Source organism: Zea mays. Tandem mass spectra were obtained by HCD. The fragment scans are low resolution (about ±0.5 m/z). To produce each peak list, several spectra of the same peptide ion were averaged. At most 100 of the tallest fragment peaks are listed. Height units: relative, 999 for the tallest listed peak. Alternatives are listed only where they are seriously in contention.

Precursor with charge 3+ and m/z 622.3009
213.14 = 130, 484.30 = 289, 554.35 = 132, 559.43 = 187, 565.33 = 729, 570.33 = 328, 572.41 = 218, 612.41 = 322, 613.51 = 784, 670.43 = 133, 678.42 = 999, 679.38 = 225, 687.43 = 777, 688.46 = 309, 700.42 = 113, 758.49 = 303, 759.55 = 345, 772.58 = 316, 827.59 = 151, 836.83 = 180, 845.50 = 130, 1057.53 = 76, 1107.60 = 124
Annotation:
565.33 y5
678.42 y6
1107.60 y10
572.41 b6
687.43 b7
758.49 b8
845.50 b9
670.43 b7-NH3
1057.53 b11-NH3
554.35 y10 2+ or b6-H2O
679.38 y6 M+1
688.46 b7 M+1
Peptide candidates:
1. RVGASTDASDNIISDTDK [0.90]
Monoisotopic mass: 1863.8810 Da; Intensity explained: 57%; Order not shown by the fragments: R1-T6, D10-I12, S14-K18